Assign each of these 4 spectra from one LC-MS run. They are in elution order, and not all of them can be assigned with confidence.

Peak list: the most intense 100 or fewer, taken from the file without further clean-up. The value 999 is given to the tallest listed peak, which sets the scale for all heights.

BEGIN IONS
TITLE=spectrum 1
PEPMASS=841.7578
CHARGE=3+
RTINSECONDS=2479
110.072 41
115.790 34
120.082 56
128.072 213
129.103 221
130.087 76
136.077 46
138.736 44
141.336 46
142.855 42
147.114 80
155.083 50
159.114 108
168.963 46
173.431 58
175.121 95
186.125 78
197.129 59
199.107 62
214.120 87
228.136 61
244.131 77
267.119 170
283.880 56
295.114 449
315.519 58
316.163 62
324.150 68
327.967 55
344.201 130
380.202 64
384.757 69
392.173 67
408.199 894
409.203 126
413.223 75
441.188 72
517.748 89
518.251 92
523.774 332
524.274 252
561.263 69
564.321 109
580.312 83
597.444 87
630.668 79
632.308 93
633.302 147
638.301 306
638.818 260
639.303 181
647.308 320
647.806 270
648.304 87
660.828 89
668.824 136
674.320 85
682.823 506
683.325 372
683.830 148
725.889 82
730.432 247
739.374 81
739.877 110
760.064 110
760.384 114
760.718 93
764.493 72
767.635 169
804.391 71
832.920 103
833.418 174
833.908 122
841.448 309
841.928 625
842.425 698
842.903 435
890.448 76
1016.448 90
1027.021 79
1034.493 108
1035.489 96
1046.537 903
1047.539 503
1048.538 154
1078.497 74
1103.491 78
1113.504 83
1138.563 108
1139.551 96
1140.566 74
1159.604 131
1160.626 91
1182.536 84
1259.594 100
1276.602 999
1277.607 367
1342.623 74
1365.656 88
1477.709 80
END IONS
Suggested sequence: no confident match
Precursor neutral mass: 2522.252 Da

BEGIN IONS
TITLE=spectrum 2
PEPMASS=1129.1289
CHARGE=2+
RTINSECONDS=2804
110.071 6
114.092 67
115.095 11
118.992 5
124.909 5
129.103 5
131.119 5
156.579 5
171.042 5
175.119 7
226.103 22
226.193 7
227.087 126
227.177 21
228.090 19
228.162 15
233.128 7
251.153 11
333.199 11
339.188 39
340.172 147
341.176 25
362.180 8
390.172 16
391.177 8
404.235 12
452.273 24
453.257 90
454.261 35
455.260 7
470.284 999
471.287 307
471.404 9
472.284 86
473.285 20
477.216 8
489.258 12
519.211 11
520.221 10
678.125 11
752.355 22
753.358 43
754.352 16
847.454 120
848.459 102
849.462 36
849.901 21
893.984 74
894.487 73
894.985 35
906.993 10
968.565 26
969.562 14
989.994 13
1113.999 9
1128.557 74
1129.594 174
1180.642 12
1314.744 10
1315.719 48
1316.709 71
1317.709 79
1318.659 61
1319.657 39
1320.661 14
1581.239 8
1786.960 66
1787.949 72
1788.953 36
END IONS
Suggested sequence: not identified
Precursor neutral mass: 2256.243 Da

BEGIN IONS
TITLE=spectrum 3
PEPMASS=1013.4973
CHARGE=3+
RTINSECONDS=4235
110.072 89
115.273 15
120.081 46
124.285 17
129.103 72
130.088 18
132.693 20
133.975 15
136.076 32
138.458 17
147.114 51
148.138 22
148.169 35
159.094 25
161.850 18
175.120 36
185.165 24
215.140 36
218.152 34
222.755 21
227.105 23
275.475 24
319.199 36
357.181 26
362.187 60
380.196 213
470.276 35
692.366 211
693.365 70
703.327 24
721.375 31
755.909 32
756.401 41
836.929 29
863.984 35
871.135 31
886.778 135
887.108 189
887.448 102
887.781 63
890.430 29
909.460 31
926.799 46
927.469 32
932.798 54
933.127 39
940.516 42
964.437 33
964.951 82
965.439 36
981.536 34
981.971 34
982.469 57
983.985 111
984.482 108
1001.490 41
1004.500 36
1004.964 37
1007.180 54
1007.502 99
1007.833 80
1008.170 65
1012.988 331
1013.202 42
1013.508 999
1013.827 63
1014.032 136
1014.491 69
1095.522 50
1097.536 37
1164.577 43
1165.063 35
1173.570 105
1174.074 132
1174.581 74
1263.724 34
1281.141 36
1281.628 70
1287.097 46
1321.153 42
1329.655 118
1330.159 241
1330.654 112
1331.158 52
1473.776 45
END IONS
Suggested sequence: not identified
Precursor neutral mass: 3037.470 Da

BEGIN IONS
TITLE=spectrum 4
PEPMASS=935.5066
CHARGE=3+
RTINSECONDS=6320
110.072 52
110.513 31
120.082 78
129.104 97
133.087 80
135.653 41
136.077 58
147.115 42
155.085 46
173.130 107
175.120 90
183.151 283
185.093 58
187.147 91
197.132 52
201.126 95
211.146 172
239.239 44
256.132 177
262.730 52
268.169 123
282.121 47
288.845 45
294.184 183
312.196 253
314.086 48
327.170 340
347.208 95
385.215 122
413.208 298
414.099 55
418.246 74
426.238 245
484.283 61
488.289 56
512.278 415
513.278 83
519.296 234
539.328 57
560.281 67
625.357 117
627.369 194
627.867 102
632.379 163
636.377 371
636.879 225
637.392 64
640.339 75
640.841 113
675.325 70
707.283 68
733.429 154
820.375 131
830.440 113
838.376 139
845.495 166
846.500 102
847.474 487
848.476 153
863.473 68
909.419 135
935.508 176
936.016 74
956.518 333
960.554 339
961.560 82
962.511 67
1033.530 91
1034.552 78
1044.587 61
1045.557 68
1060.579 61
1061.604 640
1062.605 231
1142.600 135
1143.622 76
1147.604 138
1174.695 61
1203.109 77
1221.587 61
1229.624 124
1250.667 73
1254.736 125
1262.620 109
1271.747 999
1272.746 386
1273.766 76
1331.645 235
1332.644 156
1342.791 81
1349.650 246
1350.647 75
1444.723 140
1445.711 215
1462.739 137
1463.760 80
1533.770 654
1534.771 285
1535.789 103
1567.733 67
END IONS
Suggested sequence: DVEFLAQLKLMDYSLLVGIHDVER selected as M+1
P(correct): 0.35
Could also be: ITANM[+15.9949]ENGENEGTIKIIAPSPVKSFK (confidence 0.10)
The evidence is split between these peptides.
Precursor neutral mass: 2803.498 Da (M+1 peak)
Ion assignments (top candidate):
mz,ion
175.120,y1
413.208,y7^2+
519.296,y9^2+
1044.587,b9
1143.622,b20^2+
1250.667,b22^2+
385.215,y3-H2O
110.072,imm(H)
120.082,imm(F)
136.077,imm(Y)

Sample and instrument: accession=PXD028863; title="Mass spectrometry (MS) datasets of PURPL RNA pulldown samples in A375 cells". Material from Homo sapiens was analysed. Conditions of this sample: strain: A375; material: cell lysate; treatment: RNA pulldown bait PURPL RNA; extract: RNA pulldown, in-gel trypsin digest. Peptides were generated by digestion with trypsin. Note that the data were acquired on Orbitrap Fusion with HCD fragmentation.